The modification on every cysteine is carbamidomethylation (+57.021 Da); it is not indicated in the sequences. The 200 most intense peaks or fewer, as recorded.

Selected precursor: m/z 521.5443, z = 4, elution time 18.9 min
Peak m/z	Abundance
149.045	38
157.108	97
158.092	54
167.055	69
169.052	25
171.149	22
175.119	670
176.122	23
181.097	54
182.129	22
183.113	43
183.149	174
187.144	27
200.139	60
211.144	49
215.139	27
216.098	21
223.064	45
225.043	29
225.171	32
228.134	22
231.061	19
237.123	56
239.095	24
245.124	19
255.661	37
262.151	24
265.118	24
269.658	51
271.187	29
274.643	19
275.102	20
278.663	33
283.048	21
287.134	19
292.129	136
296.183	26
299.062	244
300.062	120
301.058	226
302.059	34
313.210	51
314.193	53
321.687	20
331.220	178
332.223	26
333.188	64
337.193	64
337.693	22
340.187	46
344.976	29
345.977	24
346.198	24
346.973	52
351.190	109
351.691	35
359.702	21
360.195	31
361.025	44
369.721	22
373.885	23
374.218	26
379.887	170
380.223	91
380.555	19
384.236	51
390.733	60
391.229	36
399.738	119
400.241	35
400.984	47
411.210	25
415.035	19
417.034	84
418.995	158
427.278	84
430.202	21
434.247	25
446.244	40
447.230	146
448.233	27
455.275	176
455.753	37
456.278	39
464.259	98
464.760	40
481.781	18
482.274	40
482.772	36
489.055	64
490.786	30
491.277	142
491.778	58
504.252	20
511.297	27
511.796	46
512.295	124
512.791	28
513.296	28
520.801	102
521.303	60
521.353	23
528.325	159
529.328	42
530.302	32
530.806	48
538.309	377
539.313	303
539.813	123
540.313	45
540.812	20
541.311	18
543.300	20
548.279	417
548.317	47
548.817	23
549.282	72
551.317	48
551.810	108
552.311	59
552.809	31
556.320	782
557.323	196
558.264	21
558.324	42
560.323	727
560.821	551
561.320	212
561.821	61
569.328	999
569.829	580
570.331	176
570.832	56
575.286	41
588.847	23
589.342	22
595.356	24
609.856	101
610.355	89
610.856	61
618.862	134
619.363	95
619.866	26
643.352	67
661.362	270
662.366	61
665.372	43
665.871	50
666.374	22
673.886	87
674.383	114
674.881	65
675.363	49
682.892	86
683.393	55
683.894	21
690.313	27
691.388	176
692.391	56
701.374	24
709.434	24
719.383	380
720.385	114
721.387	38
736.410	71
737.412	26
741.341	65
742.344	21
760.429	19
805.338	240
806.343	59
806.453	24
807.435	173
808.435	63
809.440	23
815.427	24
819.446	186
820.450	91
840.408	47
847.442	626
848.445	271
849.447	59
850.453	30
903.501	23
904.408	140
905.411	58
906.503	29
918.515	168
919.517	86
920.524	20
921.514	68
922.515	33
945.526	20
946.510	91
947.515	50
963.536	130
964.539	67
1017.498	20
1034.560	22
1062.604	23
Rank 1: RIGGATYQVPIEVRPDRR
Assignment confidence: very strong
Not ruled out: none found
Formula: C90H151N31O26
Error: +1.6 ppm
Protein match: Small ribosomal subunit protein uS7 (rpsG, C7GG89)
Protein positions: 86-103
Protein's organism: Roseburia intestinalis
Measured neutral mass: 2082.148 Da
Fragment ions: 157.108 (y1-H2O+), 158.092 (y1-NH3+), 175.119 (y1+), 176.122 (y1+ isotope), 183.149 (PI-CO internal), 200.139 (QV-CO internal), 211.144 (PI internal), 228.134 (QV internal), 237.123 (TY-CO internal), 265.118 (TY internal), 269.658 (b6-H2O++), 278.663 (b6++), 287.134 (GGAT internal), 292.129 (YQ internal), 313.210 (y2-H2O+), 314.193 (y2-NH3+), 331.220 (y2+), 332.223 (y2+ isotope), 340.187 (PIE internal), 351.190 (b7-H2O++), 351.691 (b7-H2O++ isotope), 360.195 (b7++), 379.887 (y9+++), 380.223 (y9+++ isotope), 380.555 (y9+++ 2nd isotope), 384.236 (b4+), 390.733 (y6-H2O++), 391.229 (y6-NH3++), 399.738 (y6++), 400.241 (y6++ isotope), 427.278 (a5+), 446.244 (y3+), 455.275 (b5+), 456.278 (b5+ isotope), 464.259 (y7++), 464.760 (y7++ isotope), 482.274 (EVRP internal), 511.796 (y8-H2O++), 528.325 (a6+), 529.328 (a6+ isotope), 538.309 (b6-H2O+), 543.300 (y4+), 556.320 (b6+), 557.323 (b6+ isotope), 558.324 (b6+ 2nd isotope), 560.323 (y9-H2O++), 560.821 (y9-H2O++ isotope), 561.320 (y9-H2O++ 2nd isotope), 561.821 (y9-H2O++ 3rd isotope), 569.328 (y9++), 569.829 (y9++ isotope), 570.331 (y9++ 2nd isotope), 570.832 (y9++ 3rd isotope), 595.356 (PIEVR internal), 609.856 (y10-H2O++), 610.355 (y10-H2O++ isotope), 610.856 (y10-H2O++ 2nd isotope), 618.862 (y10++), 619.363 (y10++ isotope), 619.866 (y10++ 2nd isotope), 643.352 (b12++), 673.886 (y11-H2O++), 674.383 (y11-NH3++), 674.881 (y11-NH3++ isotope), 682.892 (y11++), 683.393 (y11++ isotope), 683.894 (y11++ 2nd isotope), 691.388 (a7+), 692.391 (a7+ isotope), 701.374 (b7-H2O+), 719.383 (b7+), 720.385 (b7+ isotope), 721.387 (b7+ 2nd isotope), 819.446 (a8+), 820.450 (a8+ isotope), 847.442 (b8+), 848.445 (b8+ isotope), 849.447 (b8+ 2nd isotope), 850.453 (b8+ 3rd isotope), 918.515 (a9+), 919.517 (a9+ isotope), 920.524 (a9+ 2nd isotope), 946.510 (b9+), 947.515 (b9+ isotope)
Looks chimeric with: KM[+15.9949]GLEDDVLTNASR [z=3] - 262.151 (y2+), 333.188 (y3+), 447.230 (y4+), 548.279 (y5+), 575.286 (b5+), 661.362 (y6+), 690.313 (b6+), 760.429 (y7+), 805.338 (b7+), 904.408 (b8+), 1017.498 (b9+)

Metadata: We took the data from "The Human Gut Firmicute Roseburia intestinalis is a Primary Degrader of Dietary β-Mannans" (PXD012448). Sample organism: Roseburia intestinalis L1-82. Recorded for this sample: strain: L1-82; genome: PRJNA30005; medium: YCFA with 0.5% acetylated galactoglucomannan; time: mid-exponential phase. Proteins were proteolysed with trypsin. Which instrument and fragmentation? Q Exactive and HCD.